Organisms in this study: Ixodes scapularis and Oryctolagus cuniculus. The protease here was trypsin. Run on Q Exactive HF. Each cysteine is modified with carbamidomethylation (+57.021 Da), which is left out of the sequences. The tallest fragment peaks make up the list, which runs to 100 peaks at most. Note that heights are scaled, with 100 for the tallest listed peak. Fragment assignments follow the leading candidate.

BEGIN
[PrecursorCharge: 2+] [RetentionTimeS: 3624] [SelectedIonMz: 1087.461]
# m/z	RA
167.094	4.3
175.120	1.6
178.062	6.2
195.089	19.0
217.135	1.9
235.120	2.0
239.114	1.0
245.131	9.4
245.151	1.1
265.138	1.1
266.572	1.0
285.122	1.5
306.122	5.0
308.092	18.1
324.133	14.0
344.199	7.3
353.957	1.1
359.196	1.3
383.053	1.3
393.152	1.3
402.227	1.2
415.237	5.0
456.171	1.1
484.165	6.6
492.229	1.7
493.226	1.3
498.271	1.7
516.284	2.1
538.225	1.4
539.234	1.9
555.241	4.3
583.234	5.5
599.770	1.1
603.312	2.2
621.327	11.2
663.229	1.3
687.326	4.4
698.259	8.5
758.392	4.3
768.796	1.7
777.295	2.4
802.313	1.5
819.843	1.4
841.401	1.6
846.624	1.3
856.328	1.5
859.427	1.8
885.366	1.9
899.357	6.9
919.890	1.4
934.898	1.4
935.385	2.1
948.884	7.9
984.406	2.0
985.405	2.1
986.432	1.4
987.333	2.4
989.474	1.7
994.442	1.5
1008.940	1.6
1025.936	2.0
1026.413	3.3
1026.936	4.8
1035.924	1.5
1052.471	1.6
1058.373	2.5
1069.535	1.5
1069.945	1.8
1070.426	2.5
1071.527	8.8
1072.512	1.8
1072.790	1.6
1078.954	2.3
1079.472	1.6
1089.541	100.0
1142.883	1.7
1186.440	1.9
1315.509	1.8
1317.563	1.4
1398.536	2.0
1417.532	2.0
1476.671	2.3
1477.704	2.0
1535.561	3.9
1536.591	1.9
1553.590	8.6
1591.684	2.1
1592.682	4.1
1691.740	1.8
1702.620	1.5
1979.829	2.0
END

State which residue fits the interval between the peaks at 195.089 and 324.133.
Observed difference: 129.044. Matching residue: glutamate (E). Residue mass: 129.043.

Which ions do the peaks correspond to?
195.089 -> b(2), 324.133 -> b(3), 621.327 -> y(6), 1553.590 -> b(13), 698.259 -> b(6), 948.884 -> b(16)++, 344.199 -> int(PFV), 899.357 -> b(15)++, 484.165 -> b(4), 583.234 -> b(5), 415.237 -> int(PFVA), 306.122 -> b(3)-H2O, 758.392 -> y(7), 167.094 -> a(2), 555.241 -> a(5), 1592.682 -> y(14) isotope, 1535.561 -> b(13)-H2O, 1026.413 -> b(18)-NH3++, 1058.373 -> b(9), 777.295 -> b(13)++, 987.333 -> b(8), 1476.671 -> y(13), 1078.954 -> precursor-NH3++, 603.312 -> y(6)-H2O, 1591.684 -> y(14), 516.284 -> int(PFVAT), 1025.936 -> b(18)-H2O++, 984.406 -> b(17)++, 1398.536 -> b(12)-H2O, 1979.829 -> y(17), 1186.440 -> b(10), 859.427 -> y(8), 768.796 -> b(13)-NH3++, 359.196 -> y(4)-H2O, 456.171 -> a(4)

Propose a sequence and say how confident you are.
1. GHECVDCEAQETHPFVATS (prob. 99%)

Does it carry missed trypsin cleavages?
None were missed.

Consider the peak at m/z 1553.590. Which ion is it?
The peak at m/z 1553.590 is b(13): the first 13 residues (GHECVDCEAQETH), charge 1+.

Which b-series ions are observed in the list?
b2, b3, b4, b5, b6, b8, b9, b10, b13, b15, b16 and b17.

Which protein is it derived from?
Putative vitellogenin-2 (A0A4D5RGL4, Ixodes scapularis), residues 199 to 217; number of other genes with the same peptide: 2.